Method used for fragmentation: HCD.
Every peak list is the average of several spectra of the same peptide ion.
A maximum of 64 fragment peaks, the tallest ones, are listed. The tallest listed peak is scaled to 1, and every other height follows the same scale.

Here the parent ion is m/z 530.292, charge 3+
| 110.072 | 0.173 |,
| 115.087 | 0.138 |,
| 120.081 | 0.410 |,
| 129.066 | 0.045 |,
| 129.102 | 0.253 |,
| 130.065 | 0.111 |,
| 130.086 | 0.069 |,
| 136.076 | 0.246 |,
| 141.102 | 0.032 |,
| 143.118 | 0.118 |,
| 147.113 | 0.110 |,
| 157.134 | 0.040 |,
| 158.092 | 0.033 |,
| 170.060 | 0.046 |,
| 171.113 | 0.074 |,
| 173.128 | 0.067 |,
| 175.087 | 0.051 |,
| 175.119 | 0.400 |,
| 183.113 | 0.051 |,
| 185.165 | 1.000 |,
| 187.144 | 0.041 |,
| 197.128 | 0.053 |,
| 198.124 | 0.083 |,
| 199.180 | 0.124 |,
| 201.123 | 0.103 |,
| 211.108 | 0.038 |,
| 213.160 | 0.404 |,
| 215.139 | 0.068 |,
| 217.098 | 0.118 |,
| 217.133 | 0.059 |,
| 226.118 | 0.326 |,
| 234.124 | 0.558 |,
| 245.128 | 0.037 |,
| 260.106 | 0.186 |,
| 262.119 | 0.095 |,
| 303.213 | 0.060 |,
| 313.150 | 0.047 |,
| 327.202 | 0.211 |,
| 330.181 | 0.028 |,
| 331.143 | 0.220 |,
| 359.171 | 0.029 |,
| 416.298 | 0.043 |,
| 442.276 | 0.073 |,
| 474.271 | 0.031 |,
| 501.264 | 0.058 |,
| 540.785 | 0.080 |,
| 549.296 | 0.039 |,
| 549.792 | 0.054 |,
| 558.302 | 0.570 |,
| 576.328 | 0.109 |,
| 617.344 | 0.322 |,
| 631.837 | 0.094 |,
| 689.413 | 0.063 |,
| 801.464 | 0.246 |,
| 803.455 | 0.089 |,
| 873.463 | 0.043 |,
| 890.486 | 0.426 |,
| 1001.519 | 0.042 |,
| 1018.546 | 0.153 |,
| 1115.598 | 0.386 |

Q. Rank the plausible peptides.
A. VLNFPQSNLC[Carbamidomethyl]LKR, probability 0.99

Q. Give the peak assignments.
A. 175.119 is y1+, 303.213 is y2+, 416.298 is y3+, 576.328 is y4+, 689.413 is y5+, 803.455 is y6+, 890.486 is y7+, 1018.546 is y8+, 1115.598 is y9+, 558.302 is y9++, 631.837 is y10++, 213.160 is b2+, 327.202 is b3+, 474.271 is b4+, 158.092 is y1-NH3+, 873.463 is y7-NH3+, 1001.519 is y8-NH3+, 501.264 is y8-NH3++, 549.296 is y9-H2O++, 549.792 is y9-NH3++, 185.165 is a2+, 198.124 is PQ-CO internal, 217.133 is FP-CO internal, 226.118 is PQ internal, 234.124 is NF-CO internal, 245.128 is FP internal, 262.119 is NF internal, 313.150 is PQS internal, 359.171 is NFP internal, 120.081 is imm(F)